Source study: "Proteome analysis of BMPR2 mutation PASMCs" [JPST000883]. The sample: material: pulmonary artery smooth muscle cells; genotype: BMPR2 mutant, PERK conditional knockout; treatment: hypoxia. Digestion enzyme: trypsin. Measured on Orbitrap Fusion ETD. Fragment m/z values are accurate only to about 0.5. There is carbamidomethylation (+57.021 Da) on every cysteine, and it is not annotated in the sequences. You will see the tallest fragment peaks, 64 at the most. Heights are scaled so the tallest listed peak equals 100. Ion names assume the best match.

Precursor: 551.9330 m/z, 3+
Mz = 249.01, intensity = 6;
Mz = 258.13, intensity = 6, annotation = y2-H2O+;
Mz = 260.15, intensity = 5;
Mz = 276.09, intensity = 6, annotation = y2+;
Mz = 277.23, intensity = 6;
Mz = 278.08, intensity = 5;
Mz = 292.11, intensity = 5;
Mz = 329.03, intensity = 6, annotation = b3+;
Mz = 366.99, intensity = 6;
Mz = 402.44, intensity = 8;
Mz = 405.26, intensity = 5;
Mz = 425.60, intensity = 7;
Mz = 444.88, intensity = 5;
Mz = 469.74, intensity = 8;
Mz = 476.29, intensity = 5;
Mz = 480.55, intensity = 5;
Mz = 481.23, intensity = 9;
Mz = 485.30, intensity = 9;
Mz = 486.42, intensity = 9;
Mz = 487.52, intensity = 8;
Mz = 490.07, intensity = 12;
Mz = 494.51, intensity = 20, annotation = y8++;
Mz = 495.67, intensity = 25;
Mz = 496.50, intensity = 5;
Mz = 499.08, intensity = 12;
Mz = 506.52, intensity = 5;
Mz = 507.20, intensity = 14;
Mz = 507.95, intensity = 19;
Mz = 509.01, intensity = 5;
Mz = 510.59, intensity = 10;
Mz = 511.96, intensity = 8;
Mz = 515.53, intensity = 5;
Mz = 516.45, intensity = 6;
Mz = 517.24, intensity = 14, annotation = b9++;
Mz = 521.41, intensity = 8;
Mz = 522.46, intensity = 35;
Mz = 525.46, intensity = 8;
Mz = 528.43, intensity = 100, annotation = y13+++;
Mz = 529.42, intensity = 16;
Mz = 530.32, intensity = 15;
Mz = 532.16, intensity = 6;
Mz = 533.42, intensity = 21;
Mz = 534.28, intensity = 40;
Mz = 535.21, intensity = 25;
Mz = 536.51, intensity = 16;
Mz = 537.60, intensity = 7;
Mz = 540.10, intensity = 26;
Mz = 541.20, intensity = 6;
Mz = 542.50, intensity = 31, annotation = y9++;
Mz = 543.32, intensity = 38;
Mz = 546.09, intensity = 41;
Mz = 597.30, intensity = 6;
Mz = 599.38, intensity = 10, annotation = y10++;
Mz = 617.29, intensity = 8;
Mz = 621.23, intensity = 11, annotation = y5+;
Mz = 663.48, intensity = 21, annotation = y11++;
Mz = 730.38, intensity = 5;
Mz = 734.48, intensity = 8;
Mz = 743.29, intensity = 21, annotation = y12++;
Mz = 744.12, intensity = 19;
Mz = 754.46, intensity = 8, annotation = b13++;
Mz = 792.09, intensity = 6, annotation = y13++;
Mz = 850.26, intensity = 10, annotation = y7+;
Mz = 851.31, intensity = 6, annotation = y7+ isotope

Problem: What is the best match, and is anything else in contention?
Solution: APCKIPHTQGQCEK
Match probability: 0.99

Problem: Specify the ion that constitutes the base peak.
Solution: m/z 528.43 is y13+++: the last 13 residues (PCKIPHTQGQCEK), charge 3+.

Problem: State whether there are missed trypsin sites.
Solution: 1, C-terminal to K4.